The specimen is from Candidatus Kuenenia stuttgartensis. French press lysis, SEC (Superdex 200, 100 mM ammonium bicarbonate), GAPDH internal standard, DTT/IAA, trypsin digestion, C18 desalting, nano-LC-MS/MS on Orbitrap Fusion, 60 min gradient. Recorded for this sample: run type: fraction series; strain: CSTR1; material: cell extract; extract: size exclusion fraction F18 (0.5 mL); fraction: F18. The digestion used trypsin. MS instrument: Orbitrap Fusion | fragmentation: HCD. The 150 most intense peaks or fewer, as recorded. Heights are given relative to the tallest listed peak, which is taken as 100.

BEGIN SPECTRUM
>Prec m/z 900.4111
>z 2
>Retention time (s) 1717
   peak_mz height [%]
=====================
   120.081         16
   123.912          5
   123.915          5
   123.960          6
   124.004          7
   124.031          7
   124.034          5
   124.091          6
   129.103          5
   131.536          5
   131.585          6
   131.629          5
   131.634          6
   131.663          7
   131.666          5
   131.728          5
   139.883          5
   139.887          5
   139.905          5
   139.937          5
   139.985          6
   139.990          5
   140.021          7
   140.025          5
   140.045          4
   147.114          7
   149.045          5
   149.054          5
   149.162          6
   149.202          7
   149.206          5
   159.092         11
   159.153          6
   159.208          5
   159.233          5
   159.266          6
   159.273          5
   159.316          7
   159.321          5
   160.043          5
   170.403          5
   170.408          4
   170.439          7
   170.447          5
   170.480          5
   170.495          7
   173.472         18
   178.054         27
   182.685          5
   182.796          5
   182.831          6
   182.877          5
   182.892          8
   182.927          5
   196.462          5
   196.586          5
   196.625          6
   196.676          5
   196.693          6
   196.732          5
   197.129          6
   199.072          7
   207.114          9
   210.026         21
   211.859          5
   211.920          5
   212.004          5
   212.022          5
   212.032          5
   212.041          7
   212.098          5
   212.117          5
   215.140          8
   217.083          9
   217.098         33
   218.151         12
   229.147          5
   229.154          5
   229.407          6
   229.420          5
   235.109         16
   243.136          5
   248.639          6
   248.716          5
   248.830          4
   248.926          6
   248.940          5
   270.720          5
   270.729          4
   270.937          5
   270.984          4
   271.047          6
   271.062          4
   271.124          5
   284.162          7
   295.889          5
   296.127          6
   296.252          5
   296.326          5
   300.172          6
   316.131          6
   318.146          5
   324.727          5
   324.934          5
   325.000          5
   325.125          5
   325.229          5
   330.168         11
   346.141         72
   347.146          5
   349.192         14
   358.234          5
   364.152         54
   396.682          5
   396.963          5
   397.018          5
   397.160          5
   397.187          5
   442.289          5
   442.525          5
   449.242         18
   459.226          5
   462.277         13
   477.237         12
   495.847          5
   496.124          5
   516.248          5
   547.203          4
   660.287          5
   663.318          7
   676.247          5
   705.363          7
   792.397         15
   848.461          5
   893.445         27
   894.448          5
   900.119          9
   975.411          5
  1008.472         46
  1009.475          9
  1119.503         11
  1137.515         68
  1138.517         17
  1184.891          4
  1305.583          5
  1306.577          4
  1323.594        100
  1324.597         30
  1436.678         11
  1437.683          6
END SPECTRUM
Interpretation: FSEIWEDTSNELMAK (99%)
Modifications: none
Formula: C79H118N18O28S
Calculated mass: 1798.8084 Da
Precursor error: -0.4 ppm
Explained intensity: 53%
Protein match: Pre-heme d1 synthase (moaA, Q1Q045)
Protein positions: 327-341
Measured neutral mass: 1798.808 Da
Fragment assignments:
147.114,y1
218.151,y2
349.192,y3
462.277,y4
705.363,y6
792.397,y7
893.445,y8
1008.472,y9
1137.515,y10
1323.594,y11
1436.678,y12
235.109,b2
364.152,b3
477.237,b4
663.318,b5
129.103,y1-H2O
1119.503,y10-H2O
1305.583,y11-H2O
217.098,b2-H2O
346.141,b3-H2O
459.226,b4-H2O
207.114,a2
449.242,a4
199.072,int SE-H2O
215.140,int EI-CO
217.083,int SE
243.136,int EI
300.172,int IW
316.131,int WE
330.168,int SEI
516.248,int SEIW
120.081,F immonium
159.092,W immonium
347.146,b3-H2O iso1
894.448,y8 iso1
1009.475,y9 iso1
1138.517,y10 iso1
1306.577,y11-H2O iso1
1324.597,y11 iso1
1437.683,y12 iso1